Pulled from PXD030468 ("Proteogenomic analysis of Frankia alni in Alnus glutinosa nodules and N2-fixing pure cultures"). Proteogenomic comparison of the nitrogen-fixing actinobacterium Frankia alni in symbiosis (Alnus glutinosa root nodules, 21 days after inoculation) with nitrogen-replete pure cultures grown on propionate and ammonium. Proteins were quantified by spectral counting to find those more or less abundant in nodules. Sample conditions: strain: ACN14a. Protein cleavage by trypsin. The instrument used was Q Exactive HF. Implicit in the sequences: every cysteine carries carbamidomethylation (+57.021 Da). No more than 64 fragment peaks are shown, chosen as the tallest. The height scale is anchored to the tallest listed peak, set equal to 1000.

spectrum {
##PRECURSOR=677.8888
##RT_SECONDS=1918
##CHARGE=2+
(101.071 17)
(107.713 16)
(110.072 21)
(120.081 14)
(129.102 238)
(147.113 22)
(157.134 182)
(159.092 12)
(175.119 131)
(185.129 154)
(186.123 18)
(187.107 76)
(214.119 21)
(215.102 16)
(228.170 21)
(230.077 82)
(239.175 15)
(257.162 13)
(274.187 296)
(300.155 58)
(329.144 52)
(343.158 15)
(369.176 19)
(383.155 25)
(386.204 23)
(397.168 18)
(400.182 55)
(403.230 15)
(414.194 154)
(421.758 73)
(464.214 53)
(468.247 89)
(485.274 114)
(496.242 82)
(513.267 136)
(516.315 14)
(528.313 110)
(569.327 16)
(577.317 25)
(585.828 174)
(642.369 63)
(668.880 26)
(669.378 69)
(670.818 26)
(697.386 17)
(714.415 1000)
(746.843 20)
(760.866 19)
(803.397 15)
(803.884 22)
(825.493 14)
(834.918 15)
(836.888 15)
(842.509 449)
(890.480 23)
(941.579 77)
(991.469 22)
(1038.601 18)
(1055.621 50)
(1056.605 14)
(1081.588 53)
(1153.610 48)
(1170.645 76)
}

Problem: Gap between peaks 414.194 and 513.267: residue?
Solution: The difference is 99.073, which corresponds to valine (V), residue mass 99.068.

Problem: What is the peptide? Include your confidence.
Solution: ALDNVKPTLEVR
Match confidence: firm

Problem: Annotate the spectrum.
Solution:
157.134,a2
175.119,y1
185.129,b2
186.123,internal NV-28
214.119,internal NV
228.170,internal VK
230.077,internal DN
257.162,y2-17
274.187,y2
300.155,b3
329.144,internal DNV
343.158,internal LDN
386.204,y3-17
397.168,b4-17
403.230,y3
414.194,b4
421.758,y7^2
485.274,a5
496.242,b5-17
513.267,b5
516.315,y4
528.313,y9^2
577.317,y10-17^2
585.828,y10^2
642.369,y11^2
668.880,precursor-18^2
669.378,precursor-17^2
697.386,y6-17
714.415,y6
842.509,y7
941.579,y8
1038.601,y9-17
1055.621,y9
1081.588,b10
1170.645,y10

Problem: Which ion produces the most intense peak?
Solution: mz=714.415; ion=y6; description=the last 6 residues (PTLEVR), charge 1+

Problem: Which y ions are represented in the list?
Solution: y1, y2, y3, y4, y6, y7, y8, y9, y10 and y11.